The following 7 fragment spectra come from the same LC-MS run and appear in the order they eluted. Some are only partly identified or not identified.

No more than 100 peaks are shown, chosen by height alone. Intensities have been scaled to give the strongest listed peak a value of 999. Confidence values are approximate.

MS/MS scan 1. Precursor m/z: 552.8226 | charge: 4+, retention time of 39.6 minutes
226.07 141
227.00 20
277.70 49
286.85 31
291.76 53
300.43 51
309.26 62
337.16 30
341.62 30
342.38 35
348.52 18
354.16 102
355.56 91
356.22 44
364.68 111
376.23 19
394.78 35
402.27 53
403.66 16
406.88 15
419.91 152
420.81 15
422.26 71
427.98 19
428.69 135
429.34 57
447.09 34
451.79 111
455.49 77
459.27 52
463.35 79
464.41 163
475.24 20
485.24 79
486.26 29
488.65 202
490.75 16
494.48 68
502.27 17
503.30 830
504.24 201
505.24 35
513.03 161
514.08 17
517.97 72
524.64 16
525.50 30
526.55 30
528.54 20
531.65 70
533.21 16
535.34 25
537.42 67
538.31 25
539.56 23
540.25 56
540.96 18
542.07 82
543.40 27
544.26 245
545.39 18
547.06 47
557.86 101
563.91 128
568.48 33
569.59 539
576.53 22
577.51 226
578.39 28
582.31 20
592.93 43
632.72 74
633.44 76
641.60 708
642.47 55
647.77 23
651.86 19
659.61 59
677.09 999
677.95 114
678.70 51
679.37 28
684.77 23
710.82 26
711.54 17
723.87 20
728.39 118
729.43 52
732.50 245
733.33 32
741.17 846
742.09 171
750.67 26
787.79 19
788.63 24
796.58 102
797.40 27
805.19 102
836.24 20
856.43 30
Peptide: (tmt)-TATPQQAQEVHE(me)K(tmt)LR [likely]; or (tmt)-TATPQQAQEVHEK(tmt)LR(me) [long shot]
The doubt is over which residue is modified.
Peak identities for the first candidate: 788.63 y4, 513.03 y6^2+, 577.51 y7^2+, 641.60 y8^2+, 677.09 y9^2+, 451.79 y9^3+, 741.17 y10^2+, 805.19 y11^2+, 569.59 y12^3+, 402.27 b2, 503.30 b3, 728.39 b5, 856.43 b6, 464.41 b7^2+, 504.24 b3 isotope, 729.43 b5 isotope

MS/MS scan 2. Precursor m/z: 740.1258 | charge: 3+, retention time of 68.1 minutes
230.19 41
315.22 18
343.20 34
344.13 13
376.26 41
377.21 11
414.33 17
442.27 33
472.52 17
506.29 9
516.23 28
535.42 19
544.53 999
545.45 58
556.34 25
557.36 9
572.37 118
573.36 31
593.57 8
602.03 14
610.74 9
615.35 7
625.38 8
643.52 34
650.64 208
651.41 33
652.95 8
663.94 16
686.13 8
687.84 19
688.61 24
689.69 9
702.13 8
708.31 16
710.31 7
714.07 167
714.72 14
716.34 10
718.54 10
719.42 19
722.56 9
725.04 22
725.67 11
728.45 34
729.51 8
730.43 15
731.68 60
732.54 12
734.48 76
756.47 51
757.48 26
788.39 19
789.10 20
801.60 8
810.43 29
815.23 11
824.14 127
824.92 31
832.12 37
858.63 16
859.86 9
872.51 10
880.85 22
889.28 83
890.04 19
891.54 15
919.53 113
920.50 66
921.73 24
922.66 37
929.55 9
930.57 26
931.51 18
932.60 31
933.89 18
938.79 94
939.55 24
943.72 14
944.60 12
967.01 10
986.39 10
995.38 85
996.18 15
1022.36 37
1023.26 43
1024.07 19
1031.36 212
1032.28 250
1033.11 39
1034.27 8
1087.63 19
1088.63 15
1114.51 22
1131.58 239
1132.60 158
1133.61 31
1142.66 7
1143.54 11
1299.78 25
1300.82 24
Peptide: no reliable match

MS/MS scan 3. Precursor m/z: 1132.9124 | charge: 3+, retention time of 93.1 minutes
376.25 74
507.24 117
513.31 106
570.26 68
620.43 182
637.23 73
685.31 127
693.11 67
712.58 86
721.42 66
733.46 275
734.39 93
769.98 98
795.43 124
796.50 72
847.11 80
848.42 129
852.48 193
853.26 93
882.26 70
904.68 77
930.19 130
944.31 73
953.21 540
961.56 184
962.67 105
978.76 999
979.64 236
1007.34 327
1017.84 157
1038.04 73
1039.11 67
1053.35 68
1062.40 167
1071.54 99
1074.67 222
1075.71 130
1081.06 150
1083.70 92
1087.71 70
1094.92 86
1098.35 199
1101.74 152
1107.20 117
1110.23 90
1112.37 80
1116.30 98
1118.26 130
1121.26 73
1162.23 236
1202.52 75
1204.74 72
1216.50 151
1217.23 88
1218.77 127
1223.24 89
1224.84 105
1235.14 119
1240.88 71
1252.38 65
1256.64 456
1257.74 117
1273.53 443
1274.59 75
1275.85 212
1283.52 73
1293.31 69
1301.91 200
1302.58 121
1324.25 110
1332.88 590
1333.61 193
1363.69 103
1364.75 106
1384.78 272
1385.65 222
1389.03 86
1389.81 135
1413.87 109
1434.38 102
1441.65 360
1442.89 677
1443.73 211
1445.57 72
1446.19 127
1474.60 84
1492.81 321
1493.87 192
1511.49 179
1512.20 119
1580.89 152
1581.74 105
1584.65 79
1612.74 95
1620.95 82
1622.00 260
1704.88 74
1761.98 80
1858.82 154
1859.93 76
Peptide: (tmt)-GPEGPQGPP(ox)GHQGPPGPDEC(cam)EILDIIMK(tmt) [likely]; or (tmt)-GPEGPQGP(ox)PGHQGPPGPDEC(cam)EILDIIMK(tmt) [long shot]
The doubt is over which residue is modified.
Peak identities for the first candidate: 376.25 y1, 507.24 y2, 620.43 y3, 733.46 y4, 848.42 y5, 961.56 y6, 1074.67 y7, 1363.69 y9, 1492.81 y10, 1704.88 y12, 1761.98 y13, 1858.82 y14, 930.19 y14^2+, 978.76 y15^2+, 1007.34 y16^2+, 1071.54 y17^2+, 1224.84 y20^2+, 1273.53 y21^2+, 1301.91 y22^2+, 1442.89 y25^2+, 513.31 b3, 570.26 b4, 795.43 b6, 852.48 b7, 1256.64 b11, 1384.78 b12, 693.11 b12^2+, 1441.65 b13, 721.42 b13^2+, 769.98 b14^2+, 847.11 b16^2+, 953.21 b18^2+, 1017.84 b19^2+, 1162.23 b21^2+, 1218.77 b22^2+, 1332.88 b24^2+, 1389.03 b25^2+, 1446.19 b26^2+, 1511.49 b27^2+, 734.39 y4 isotope, 796.50 b6 isotope, 962.67 y6 isotope, 1075.71 y7 isotope, 1257.74 b11 isotope, 1364.75 y9 isotope, 1385.65 b12 isotope, 1493.87 y10 isotope, 1859.93 y14 isotope

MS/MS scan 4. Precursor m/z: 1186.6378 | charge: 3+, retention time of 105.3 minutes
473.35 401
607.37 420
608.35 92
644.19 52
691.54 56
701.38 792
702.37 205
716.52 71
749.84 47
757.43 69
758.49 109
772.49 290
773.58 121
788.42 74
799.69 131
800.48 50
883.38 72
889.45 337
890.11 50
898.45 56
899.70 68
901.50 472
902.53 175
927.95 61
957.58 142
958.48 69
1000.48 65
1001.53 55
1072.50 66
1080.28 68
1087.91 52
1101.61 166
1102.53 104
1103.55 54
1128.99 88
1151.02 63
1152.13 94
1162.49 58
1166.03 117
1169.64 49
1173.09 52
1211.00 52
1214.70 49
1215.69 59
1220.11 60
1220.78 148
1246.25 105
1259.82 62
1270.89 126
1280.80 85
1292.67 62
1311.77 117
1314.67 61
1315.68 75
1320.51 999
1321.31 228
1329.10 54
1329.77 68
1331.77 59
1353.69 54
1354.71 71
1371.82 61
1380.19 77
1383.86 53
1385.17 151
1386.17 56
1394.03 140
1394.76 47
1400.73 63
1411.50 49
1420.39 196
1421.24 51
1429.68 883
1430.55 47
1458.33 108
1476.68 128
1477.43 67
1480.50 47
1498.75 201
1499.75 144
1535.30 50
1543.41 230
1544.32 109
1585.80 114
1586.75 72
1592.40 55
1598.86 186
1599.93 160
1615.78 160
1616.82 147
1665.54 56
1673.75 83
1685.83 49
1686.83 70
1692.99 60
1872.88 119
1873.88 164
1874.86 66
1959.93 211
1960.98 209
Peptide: (tmt)-YTLPPGVDPTQ(deam)VSSSLSPEGTLTVEAPMPK(tmt) [very likely]
Peak identities: 473.35 y2, 701.38 y4, 772.49 y5, 901.50 y6, 1000.48 y7, 1101.61 y8, 1214.70 y9, 1315.68 y10, 1598.86 y13, 1685.83 y14, 1080.28 y19^2+, 1476.68 y27^2+, 607.37 b3, 957.58 b7, 1072.50 b8, 1169.64 b9, 1498.75 b12, 1585.80 b13, 1872.88 b16, 1959.93 b17, 1329.10 b24^2+, 1394.03 b25^2+, 1429.68 b26^2+, 1543.41 b28^2+, 1354.71 y11-18, 927.95 b16-18^2+, 1220.11 b22-18^2+, 1270.89 b23-18^2+, 1320.51 b24-18^2+, 1420.39 b26-18^2+, 1385.17 b25-18^2+ or b25-17^2+, 608.35 b3 isotope, 702.37 y4 isotope, 773.58 y5 isotope, 902.53 y6 isotope, 958.48 b7 isotope, 1102.53 y8 isotope, 1499.75 b12 isotope, 1586.75 b13 isotope, 1599.93 y13 isotope, 1873.88 b16 isotope, 1960.98 b17 isotope

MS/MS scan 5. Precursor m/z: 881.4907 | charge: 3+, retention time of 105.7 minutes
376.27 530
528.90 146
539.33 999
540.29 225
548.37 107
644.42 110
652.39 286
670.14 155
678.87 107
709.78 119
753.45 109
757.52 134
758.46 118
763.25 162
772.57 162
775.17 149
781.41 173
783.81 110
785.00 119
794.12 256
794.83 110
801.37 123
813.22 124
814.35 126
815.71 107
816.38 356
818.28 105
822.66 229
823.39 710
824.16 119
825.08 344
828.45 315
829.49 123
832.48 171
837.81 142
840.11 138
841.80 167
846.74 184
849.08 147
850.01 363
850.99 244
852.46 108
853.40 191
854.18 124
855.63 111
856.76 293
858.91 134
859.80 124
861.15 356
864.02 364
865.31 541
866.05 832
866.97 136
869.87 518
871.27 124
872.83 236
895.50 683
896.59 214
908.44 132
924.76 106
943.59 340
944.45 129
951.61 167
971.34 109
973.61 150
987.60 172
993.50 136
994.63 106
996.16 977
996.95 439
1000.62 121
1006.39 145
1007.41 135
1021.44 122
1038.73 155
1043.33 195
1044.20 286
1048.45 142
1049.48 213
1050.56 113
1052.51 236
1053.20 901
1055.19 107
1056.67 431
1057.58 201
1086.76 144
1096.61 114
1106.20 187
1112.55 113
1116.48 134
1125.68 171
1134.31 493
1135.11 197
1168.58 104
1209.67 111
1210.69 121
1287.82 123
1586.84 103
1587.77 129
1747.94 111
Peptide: (tmt)-TTVLLADIN(deam)DFNTVNEIYK(tmt) [toss-up]; or (tmt)-TTVLLADINDFN(deam)TVNEIYK(tmt) [long shot]
The doubt is over which residue is modified.
Peak identities for the first candidate: 376.27 y1, 539.33 y2, 652.39 y3, 781.41 y4, 895.50 y5, 548.37 y7^2+, 1209.67 y8, 678.87 y9^2+, 1586.84 y11, 794.12 y11^2+, 908.44 y13^2+, 1106.20 y17^2+, 644.42 b4, 757.52 b5, 828.45 b6, 825.08 b13^2+, 1747.94 b14, 996.16 b16^2+, 1052.51 b17^2+, 1134.31 b18^2+, 943.59 b7 or y14^2+, 1056.67 b8 or y16^2+, 540.29 y2 isotope, 829.49 b6 isotope, 896.59 y5 isotope

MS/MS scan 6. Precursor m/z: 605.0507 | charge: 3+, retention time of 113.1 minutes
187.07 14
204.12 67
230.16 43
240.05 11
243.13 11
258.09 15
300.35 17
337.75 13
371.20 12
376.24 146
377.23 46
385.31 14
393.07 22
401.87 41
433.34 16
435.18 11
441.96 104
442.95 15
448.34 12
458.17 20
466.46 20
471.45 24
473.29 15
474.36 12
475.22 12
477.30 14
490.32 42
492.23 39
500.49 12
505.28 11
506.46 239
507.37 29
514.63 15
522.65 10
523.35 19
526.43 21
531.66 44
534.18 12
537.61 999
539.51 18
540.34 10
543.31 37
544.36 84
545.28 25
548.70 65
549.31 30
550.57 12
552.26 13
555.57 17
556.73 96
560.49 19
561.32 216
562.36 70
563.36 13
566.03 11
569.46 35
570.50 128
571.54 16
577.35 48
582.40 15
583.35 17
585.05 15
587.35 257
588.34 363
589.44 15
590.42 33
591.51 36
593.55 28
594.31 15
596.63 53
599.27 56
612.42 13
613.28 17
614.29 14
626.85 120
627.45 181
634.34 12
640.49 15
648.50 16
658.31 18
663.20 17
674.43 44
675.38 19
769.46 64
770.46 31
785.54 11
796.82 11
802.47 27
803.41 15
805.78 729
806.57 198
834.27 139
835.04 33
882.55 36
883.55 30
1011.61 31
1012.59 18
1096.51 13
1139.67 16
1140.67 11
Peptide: (tmt)-ILLAELEQLK(tmt)GQ [near certain]
Peak identities: 204.12 y2, 561.32 y3, 674.43 y4, 802.47 y5, 401.87 y5^2+, 466.46 y6^2+, 587.35 y8^2+, 569.46 b3, 769.46 b5, 882.55 b6, 441.96 b6^2+, 1011.61 b7, 506.46 b7^2+, 570.50 b8^2+, 626.85 b9^2+, 805.78 b10^2+, 834.27 b11^2+, 543.31 y3-18, 544.36 y3-17, 545.28 y3-17 isotope, 562.36 y3 isotope, 675.38 y4 isotope, 770.46 b5 isotope, 803.41 y5 isotope, 1012.59 b7 isotope

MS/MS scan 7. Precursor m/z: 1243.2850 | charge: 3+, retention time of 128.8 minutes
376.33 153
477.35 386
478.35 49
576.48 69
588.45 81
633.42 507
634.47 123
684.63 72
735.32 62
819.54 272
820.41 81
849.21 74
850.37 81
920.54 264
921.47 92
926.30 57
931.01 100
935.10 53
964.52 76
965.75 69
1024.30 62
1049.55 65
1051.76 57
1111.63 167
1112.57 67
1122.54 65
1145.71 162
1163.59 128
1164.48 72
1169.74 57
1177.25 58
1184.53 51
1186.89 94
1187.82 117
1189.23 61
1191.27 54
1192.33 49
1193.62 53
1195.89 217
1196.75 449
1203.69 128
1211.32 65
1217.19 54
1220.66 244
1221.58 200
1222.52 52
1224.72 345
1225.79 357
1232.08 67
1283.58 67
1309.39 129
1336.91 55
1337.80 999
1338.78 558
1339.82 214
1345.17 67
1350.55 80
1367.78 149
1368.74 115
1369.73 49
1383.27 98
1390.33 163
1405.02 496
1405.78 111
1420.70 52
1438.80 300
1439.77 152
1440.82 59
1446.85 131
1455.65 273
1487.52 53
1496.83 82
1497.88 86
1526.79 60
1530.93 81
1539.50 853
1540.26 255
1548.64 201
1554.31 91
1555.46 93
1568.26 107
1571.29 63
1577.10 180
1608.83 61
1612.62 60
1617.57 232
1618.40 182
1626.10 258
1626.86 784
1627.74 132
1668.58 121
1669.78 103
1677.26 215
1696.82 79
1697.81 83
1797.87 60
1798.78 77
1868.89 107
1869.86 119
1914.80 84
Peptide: (tmt)-SGTIFDNFLITN(deam)DEAYAEEFGNETWGVTK(tmt) [very likely]
Peak identities: 376.33 y1, 477.35 y2, 576.48 y3, 633.42 y4, 819.54 y5, 920.54 y6, 1049.55 y7, 1163.59 y8, 1220.66 y9, 1367.78 y10, 684.63 y10^2+, 1496.83 y11, 1696.82 y13, 1145.71 y18^2+, 1195.89 y19^2+, 1309.39 y21^2+, 588.45 b4, 735.32 b5, 850.37 b6, 964.52 b7, 1111.63 b8, 1224.72 b9, 1337.80 b10, 1438.80 b11, 1797.87 b14, 1868.89 b15, 935.10 b15^2+, 1405.02 b23^2+, 1455.65 b24^2+, 1548.64 b25^2+, 1577.10 b26^2+, 1677.26 b28^2+, 1203.69 y9-17, 1608.83 y12-17, 1420.70 b11-18, 1539.50 b25-18^2+, 478.35 y2 isotope, 634.47 y4 isotope, 820.41 y5 isotope, 921.47 y6 isotope, 1112.57 b8 isotope, 1164.48 y8 isotope, 1221.58 y9 isotope, 1338.78 b10 isotope, 1368.74 y10 isotope, 1697.81 y13 isotope, 1798.78 b14 isotope, 1869.86 b15 isotope

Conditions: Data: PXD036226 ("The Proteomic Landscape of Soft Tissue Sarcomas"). The sample was prepared from Homo sapiens. Recorded for this sample: material: formalin-fixed paraffin-embedded tumour tissue; clinical group: soft tissue sarcoma; mixed: 10 sarcoma patient samples plus pooled reference; fraction: high-pH fraction 04. Proteins were proteolysed with trypsin. Acquired on Orbitrap Fusion Lumos with CID. Fragment masses are of low resolution, good to about 0.5 m/z.